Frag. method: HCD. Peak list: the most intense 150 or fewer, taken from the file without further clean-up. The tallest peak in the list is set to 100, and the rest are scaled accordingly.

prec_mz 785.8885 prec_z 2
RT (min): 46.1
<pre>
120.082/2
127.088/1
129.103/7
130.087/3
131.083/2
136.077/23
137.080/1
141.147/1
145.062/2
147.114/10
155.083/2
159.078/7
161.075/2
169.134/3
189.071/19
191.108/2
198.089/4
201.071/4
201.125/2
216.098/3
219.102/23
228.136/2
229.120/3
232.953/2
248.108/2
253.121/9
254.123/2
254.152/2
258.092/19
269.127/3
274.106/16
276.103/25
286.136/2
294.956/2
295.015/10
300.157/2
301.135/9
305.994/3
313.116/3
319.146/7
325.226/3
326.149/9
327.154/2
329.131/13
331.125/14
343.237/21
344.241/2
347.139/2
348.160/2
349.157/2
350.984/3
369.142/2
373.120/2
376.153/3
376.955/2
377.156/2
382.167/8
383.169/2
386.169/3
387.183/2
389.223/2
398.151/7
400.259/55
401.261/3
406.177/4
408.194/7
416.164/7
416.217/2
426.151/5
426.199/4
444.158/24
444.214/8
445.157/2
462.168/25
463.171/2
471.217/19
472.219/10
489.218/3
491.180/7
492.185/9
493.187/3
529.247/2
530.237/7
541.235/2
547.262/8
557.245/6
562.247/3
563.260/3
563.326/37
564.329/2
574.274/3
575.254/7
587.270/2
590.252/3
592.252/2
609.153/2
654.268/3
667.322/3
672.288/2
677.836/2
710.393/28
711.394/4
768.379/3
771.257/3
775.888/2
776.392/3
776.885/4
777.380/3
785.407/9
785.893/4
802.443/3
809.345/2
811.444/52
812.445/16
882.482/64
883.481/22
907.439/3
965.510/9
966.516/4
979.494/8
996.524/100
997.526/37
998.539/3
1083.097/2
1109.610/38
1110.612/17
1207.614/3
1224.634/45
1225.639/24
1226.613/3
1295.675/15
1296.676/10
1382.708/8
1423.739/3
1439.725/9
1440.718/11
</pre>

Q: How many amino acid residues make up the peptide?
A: 15 residues long.

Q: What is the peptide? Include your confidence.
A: MGSADLNATFYGPVK
Confidence in the match: confident

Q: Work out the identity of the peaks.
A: 147.114 y1; 343.237 y3; 400.259 y4; 563.326 y5; 710.393 y6; 811.444 y7; 882.482 y8; 996.524 y9; 1109.610 y10; 1224.634 y11; 1295.675 y12; 1382.708 y13; 1439.725 y14; 189.071 b2; 276.103 b3; 347.139 b4; 462.168 b5; 575.254 b6; 129.103 y1-18; 130.087 y1-17; 325.226 y3-18; 979.494 y9-17; 1207.614 y11-17; 258.092 b3-18; 329.131 b4-18; 444.158 b5-18; 557.245 b6-18; 161.075 a2; 248.108 a3; 319.146 a4; 547.262 a6; 776.885 precursor-18(2+); 785.893 precursor(2+); 127.088 int(GP-28); 131.083 int(SA-28); 145.062 int(GS); 155.083 int(GP); 159.078 int(SA); 198.089 int(GSA-18); 201.125 int(DL-28); 216.098 int(GSA); 228.136 int(LN); 229.120 int(DL); 254.152 int(GPV); 274.106 int(SAD); 300.157 int(ADL); 331.125 int(GSAD); 120.082 Imm-F; 136.077 Imm-Y; 137.080 Imm-Y+i; 344.241 y3+i; 401.261 y4+i; 463.171 b5+i; 564.329 y5+i; 711.394 y6+i; 777.380 precursor-18(2+)+i; 812.445 y7+i; 883.481 y8+i; 997.526 y9+i; 1110.612 y10+i; 1225.639 y11+i; 1296.676 y12+i; 1440.718 y14+i

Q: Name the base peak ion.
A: m/z 996.524 corresponds to y9, i.e. the last 9 residues (NATFYGPVK), charge 1+.